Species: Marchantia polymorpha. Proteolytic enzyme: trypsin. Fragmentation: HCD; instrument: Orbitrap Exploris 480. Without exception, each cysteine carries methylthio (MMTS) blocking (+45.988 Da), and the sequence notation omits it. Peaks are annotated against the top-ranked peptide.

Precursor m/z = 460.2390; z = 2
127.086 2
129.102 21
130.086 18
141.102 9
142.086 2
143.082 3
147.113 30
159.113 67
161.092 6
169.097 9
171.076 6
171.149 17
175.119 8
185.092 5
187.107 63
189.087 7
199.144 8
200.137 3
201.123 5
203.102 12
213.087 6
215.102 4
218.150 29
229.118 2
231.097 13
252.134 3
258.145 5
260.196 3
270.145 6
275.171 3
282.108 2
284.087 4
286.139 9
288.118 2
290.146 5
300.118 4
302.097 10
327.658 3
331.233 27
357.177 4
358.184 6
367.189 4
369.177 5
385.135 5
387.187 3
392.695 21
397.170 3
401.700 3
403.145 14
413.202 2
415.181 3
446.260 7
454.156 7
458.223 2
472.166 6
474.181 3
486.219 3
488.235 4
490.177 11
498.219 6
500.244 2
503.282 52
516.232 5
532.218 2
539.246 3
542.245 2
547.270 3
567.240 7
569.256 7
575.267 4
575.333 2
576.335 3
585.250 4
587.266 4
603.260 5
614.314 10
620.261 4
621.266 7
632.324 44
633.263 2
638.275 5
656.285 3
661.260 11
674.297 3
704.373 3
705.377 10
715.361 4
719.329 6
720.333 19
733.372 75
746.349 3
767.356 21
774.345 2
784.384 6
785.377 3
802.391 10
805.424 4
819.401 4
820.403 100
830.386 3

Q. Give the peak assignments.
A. 147.113 (y(1) +K), 218.150 (y(2) +A), 331.233 (y(3) +L), 446.260 (y(4) +D), 503.282 (y(5) +G), 632.324 (y(6) +E), 733.372 (y(7) +T), 367.189 (y(7)^2), 820.403 (y(8) +S), 187.107 (b(2) +VS), 129.102 (y(1)-H2O), 130.086 (y(1)-NH3), 200.137 (y(2)-H2O), 201.123 (y(2)-NH3), 614.314 (y(6)-H2O), 715.361 (y(7)-H2O), 358.184 (y(7)-H2O^2), 802.391 (y(8)-H2O), 401.700 (y(8)-H2O^2), 169.097 (b(2)-H2O), 270.145 (b(3)-H2O), 159.113 (a(2)), 161.092 (ST-CO internal), 171.076 (ST-H2O internal), 189.087 (ST internal), 203.102 (TE-CO internal), 213.087 (TE-H2O internal), 229.118 (DL internal), 231.097 (TE internal), 284.087 (EGD-H2O internal), 286.139 (GDL internal), 288.118 (TEG internal), 302.097 (EGD internal), 357.177 (GDLA internal), 403.145 (TEGD internal), 415.181 (EGDL internal)

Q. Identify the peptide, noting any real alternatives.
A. VSTEGDLAK - 0.99

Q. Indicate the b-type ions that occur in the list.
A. b2.

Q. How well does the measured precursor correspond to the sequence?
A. Calculated m/z: 460.2402; error: -2.6 ppm.